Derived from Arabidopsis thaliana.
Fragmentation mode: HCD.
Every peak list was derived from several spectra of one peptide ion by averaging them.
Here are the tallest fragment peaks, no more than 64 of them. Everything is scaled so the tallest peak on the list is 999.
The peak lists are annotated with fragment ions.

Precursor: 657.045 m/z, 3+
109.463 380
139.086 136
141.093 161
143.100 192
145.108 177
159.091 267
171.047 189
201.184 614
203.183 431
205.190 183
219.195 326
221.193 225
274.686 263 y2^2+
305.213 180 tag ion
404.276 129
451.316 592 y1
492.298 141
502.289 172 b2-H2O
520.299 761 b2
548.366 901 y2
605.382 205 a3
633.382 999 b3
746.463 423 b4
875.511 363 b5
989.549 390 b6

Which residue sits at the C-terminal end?
Lysine, written K.

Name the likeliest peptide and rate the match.
[iTRAQ8plex]-SQLLENVFADPK[iTRAQ8plex] (near certain)

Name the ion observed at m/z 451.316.
At m/z 451.316: y1, corresponding to the last residue (K), charge 1+.